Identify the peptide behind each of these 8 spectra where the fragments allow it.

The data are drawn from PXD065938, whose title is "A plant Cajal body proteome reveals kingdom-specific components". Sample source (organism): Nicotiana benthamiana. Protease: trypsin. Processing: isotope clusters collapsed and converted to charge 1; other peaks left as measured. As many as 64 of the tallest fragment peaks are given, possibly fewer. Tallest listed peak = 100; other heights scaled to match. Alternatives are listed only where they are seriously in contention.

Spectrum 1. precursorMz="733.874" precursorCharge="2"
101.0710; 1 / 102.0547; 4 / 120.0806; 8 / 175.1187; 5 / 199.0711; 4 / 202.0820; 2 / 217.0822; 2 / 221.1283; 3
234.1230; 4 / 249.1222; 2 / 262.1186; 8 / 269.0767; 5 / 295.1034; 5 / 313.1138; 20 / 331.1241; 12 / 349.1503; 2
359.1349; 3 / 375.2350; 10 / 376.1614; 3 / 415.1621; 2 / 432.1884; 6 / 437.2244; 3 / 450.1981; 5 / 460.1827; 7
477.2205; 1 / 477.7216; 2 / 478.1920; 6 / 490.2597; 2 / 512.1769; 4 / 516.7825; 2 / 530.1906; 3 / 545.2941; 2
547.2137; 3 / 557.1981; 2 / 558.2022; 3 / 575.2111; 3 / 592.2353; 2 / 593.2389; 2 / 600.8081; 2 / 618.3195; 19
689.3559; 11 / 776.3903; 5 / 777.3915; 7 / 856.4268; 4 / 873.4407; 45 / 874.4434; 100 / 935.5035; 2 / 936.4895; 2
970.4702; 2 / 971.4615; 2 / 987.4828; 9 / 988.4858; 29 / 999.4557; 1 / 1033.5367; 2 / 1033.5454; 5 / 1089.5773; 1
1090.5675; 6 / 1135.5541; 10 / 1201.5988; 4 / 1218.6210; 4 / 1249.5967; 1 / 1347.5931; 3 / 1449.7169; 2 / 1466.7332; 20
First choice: TFQ(+0.98)GPPHGIQVER
Conf.: 0.55
Could also be: TFQGPPHGIQ(+0.98)VER [0.10]
Identified fragments (best match): 101.0710 (Imm-Q) | 102.0547 (Imm-E) | 120.0806 (Imm-F) | 175.1187 (y1) | 221.1283 (a2) | 249.1222 (b2) | 516.7825 (y9++) | 545.2941 (y10++) | 600.8081 (y11-H2O++) | 935.5035 (y8) | 1089.5773 (y10) | 1201.5988 (y11-NH3) | 1218.6210 (y11) | 1466.7332 (precursor)

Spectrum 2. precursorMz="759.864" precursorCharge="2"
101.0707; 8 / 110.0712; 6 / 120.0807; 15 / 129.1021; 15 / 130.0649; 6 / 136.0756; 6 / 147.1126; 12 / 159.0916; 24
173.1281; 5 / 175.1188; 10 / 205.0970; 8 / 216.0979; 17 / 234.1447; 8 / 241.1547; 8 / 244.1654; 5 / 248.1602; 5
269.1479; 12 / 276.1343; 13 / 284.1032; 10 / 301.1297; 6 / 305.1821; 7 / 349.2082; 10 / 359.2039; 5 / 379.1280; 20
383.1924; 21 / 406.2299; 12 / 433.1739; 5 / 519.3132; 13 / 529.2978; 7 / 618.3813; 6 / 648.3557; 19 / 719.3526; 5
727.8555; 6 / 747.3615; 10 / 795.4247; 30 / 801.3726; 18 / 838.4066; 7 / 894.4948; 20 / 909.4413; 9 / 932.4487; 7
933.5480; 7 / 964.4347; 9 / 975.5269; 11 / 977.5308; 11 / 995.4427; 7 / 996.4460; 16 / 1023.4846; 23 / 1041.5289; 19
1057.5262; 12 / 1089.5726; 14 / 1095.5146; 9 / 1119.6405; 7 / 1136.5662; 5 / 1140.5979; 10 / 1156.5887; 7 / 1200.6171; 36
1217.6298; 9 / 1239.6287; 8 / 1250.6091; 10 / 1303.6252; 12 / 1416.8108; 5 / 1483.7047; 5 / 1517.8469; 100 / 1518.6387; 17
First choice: TNM(+31.99)VM(+15.99)VFGEITTK
Conf.: 0.90
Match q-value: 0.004
Identified fragments: 120.0807 (Imm-F) | 129.1021 (y1-H2O) | 147.1126 (y1) | 216.0979 (b2) | 248.1602 (y2) | 349.2082 (y3) | 379.1280 (b3) | 648.3557 (y6) | 795.4247 (y7) | 894.4948 (y8) | 977.5308 (y9-CH4SO) | 1041.5289 (y9) | 1140.5979 (y10) | 1239.6287 (y11-CH4SO) | 1303.6252 (y11)

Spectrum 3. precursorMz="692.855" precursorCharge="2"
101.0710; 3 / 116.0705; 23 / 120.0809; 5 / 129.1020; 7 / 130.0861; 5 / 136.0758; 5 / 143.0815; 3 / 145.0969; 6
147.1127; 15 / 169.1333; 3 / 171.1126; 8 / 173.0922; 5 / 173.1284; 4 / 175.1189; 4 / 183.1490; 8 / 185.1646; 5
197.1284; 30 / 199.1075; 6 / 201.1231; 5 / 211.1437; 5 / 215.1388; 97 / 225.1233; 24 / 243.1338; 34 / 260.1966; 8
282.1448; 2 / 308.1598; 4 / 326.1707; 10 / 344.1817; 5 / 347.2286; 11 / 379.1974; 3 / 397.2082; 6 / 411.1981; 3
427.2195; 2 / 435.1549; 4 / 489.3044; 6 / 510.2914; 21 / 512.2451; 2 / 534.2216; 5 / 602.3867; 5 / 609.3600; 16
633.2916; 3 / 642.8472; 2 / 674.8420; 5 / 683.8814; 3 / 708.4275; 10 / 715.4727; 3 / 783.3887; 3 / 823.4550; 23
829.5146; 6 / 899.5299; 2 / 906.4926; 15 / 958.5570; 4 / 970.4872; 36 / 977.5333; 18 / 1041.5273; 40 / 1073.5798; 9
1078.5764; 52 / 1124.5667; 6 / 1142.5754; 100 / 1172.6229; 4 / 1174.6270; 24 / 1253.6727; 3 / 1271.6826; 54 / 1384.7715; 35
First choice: (+42.01)-TVTAM(+15.99)DVVYSLK
Conf.: 0.80
Identified fragments: 116.0705 (a1) | 129.1020 (y1-H2O) | 130.0861 (y1-NH3) | 136.0758 (Imm-Y) | 145.0969 (internal TA-CO) | 147.1127 (y1) | 173.0922 (internal TA) | 173.1284 (internal VT-CO) | 201.1231 (internal VT) | 215.1388 (a2) | 225.1233 (b2-H2O) | 243.1338 (b2) | 260.1966 (y2) | 326.1707 (b3-H2O) | 344.1817 (b3) | 347.2286 (y3) | 397.2082 (b4-H2O) | 435.1549 (internal TAM(+15.99)D) | 510.2914 (y4) | 609.3600 (y5) | 708.4275 (y6) | 823.4550 (y7) | 906.4926 (y8-CH4SO) | 970.4872 (y8) | 977.5333 (y9-CH4SO) | 1041.5273 (y9) | 1078.5764 (y10-CH4SO) | 1124.5667 (y10-H2O) | 1142.5754 (y10)

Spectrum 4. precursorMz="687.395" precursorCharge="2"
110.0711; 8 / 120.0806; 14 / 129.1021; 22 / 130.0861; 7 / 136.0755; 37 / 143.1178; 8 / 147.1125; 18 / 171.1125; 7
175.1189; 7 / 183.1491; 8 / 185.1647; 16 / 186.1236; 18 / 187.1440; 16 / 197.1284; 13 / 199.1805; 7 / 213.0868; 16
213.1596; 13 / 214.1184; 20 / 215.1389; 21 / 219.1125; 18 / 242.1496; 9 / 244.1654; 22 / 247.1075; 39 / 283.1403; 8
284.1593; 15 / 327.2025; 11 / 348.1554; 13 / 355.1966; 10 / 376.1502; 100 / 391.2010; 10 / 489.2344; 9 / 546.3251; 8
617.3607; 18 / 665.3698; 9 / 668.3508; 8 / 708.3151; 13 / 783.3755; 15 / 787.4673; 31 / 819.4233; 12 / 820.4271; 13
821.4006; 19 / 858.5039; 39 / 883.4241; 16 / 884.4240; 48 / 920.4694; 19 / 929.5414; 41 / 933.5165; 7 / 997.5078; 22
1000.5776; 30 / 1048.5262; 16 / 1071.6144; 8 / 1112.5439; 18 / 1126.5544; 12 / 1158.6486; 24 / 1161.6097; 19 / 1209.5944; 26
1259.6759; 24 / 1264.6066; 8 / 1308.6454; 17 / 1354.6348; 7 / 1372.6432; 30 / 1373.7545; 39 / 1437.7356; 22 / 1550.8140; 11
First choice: LTSAAAAVAAAASVAK isolated at M+1
Conf.: 0.99
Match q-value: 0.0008
Identified fragments: 129.1021 (y1-H2O) | 130.0861 (y1-NH3) | 147.1125 (y1) | 187.1440 (a2) | 197.1284 (b2-H2O) | 214.1184 (internal AAA) | 215.1389 (b2) | 242.1496 (internal AAV) | 284.1593 (b3-H2O) | 355.1966 (b4-H2O) | 546.3251 (y6) | 617.3607 (y7) | 787.4673 (y9) | 858.5039 (y10) | 929.5414 (y11) | 1000.5776 (y12) | 1071.6144 (y13) | 1158.6486 (y14)

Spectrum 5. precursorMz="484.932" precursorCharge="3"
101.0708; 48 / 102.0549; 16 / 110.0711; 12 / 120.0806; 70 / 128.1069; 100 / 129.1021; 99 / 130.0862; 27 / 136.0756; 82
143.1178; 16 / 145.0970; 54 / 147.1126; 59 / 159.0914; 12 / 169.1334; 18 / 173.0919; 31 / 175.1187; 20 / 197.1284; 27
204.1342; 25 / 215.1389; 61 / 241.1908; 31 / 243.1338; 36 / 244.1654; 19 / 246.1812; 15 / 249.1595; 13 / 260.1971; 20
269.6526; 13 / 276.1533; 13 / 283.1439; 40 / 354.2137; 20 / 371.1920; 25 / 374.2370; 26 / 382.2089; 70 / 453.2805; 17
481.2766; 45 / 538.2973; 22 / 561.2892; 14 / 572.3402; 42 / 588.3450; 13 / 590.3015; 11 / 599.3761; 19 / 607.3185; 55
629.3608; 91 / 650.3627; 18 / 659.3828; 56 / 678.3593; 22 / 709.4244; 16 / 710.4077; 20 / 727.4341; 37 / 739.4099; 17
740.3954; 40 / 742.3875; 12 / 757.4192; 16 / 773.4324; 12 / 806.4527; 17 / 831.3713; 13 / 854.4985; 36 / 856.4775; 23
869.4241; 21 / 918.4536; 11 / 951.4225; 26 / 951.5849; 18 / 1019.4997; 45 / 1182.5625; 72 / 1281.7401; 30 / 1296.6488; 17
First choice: (+26.02)-LGANVGSAQGPTGLGK
Conf.: 0.85
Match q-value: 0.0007
Identified fragments: 101.0708 (Imm-Q) | 129.1021 (y1-H2O) | 130.0862 (y1-NH3) | 147.1126 (y1) | 169.1334 (a2) | 197.1284 (b2) | 204.1342 (y2) | 354.2137 (a4) | 374.2370 (y4) | 382.2089 (b4) | 453.2805 (a5) | 481.2766 (b5) | 538.2973 (b6) | 572.3402 (y6) | 607.3185 (b7-H2O) | 629.3608 (y7) | 678.3593 (b8-H2O) | 739.4099 (y8-H2O) | 740.3954 (y8-NH3) | 757.4192 (y8) | 1296.6488 (y15-NH3)

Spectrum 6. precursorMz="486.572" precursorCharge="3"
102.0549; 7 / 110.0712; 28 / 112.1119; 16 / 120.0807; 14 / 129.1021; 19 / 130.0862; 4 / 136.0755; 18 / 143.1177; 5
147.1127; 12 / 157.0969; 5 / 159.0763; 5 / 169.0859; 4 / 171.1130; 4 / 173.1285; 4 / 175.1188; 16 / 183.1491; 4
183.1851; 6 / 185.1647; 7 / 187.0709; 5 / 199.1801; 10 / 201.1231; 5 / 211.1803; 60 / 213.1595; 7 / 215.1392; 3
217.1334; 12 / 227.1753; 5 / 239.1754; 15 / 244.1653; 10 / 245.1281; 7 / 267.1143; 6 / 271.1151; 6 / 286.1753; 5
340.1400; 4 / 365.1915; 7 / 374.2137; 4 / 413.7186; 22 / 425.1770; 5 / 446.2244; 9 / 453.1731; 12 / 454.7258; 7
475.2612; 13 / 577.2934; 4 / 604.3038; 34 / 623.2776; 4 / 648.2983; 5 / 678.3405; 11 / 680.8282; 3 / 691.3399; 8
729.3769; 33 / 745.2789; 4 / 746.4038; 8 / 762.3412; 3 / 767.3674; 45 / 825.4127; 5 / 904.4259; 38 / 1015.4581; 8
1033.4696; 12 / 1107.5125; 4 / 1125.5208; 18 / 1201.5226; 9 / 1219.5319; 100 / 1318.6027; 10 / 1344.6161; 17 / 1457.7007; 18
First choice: (+26.02)-IVGEEHYETAQR
Conf.: 0.55
Identified fragments: 102.0549 (Imm-E) | 110.0712 (Imm-H) | 112.1119 (a1) | 129.1021 (internal VG-CO) | 136.0755 (Imm-Y) | 157.0969 (internal VG) | 159.0763 (internal GE-CO) | 175.1188 (y1) | 187.0709 (internal GE) | 211.1803 (a2) | 239.1754 (b2) | 374.2137 (y3) | 453.1731 (internal GEEH) | 475.2612 (y4) | 604.3038 (y5) | 691.3399 (b6) | 767.3674 (y6) | 904.4259 (y7) | 1015.4581 (y8-H2O) | 1033.4696 (y8) | 1201.5226 (y10-H2O) | 1219.5319 (y10) | 1318.6027 (y11) | 1457.7007 (precursor)

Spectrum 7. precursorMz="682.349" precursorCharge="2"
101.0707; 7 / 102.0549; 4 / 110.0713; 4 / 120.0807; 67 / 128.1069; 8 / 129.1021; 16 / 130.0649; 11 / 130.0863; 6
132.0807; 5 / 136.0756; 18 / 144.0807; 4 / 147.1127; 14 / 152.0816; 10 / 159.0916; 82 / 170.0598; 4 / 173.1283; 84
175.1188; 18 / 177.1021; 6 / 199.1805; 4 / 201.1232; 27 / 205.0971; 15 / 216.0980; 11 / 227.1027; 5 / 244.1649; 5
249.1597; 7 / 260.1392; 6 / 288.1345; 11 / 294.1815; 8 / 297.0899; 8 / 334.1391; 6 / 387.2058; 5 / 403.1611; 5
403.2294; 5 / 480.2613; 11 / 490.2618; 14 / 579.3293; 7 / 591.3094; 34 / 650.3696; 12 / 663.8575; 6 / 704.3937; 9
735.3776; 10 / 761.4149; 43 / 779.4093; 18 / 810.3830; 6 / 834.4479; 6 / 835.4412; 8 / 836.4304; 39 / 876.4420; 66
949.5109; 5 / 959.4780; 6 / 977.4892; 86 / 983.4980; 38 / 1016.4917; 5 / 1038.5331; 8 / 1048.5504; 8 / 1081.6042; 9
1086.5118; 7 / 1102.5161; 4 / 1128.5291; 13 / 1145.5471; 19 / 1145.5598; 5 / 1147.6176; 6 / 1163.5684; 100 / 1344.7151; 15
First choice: TVWTDGLTSLDR
Conf.: 0.99
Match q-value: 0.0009
Identified fragments: 159.0916 (Imm-W) | 173.1283 (a2) | 175.1188 (y1) | 201.1232 (b2) | 260.1392 (internal WT-CO) | 288.1345 (internal WT) | 387.2058 (b3) | 403.1611 (internal WTD) | 403.2294 (y3) | 490.2618 (y4) | 591.3094 (y5) | 704.3937 (y6) | 761.4149 (y7) | 876.4420 (y8) | 959.4780 (y9-H2O) | 977.4892 (y9) | 1145.5598 (y10-H2O) | 1163.5684 (y10)

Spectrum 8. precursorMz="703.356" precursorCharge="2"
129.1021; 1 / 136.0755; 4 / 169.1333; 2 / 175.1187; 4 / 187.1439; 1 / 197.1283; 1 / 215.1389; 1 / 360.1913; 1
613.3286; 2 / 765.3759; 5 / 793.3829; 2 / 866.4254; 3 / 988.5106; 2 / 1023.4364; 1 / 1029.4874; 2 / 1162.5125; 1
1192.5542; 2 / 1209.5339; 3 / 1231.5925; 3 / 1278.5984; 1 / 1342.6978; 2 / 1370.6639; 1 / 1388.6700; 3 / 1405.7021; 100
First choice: LLRDDFVEQDR
Conf.: 0.90
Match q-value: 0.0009
Identified fragments: 175.1187 (y1) | 613.3286 (b5) | 793.3829 (y6) | 988.5106 (b8) | 1023.4364 (y8) | 1162.5125 (y9-NH3) | 1231.5925 (b10) | 1405.7021 (precursor)